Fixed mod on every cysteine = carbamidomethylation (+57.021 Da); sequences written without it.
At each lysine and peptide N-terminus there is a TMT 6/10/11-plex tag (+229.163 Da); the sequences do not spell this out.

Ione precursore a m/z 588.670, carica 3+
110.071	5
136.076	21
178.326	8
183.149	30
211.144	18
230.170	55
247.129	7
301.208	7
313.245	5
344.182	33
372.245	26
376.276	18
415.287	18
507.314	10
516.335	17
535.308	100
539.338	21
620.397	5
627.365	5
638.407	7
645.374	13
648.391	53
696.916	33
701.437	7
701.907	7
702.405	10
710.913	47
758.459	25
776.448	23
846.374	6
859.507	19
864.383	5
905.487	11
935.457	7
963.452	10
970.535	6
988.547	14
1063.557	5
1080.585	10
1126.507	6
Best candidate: AAYLQETGKPLD
Certainty: 0.99
Chemical formula: C74[13C]8H132N16[15N]2O24
Theoretical neutral mass: 1762.9871 Da
Explained intensity: 80%
Backbone bonds with an ion: 10 of 11
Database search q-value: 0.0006
Protein match: Annexin A1 (ANXA1, P04083)
Protein positions: 82-93
Termini: one end was not made by the enzyme
Fragment matches:
535.308  b3
230.170  cleaved tag
648.391  b4
710.913  b9^2
344.182  y3
183.149  PL-CO internal
372.245  b2
758.459  y5
776.448  b5
136.076  Imm-Y
859.507  y6
415.287  GK internal
211.144  PL internal
516.335  TGK internal
988.547  y7
645.374  ETGK internal
905.487  b6
507.314  a3
702.405  b9-NH3^2
301.208  b1
701.907  b9-H2O^2
701.437  y4
247.129  y2
970.535  y7-H2O
620.397  a4
1063.557  b8

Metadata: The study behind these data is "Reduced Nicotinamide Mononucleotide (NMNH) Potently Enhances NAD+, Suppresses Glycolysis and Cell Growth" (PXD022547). This one is from Homo sapiens. Sample details: material: cultured cells. Proteolytic enzyme: trypsin. Instrument used: Orbitrap Fusion Lumos. Fragmentation used: HCD.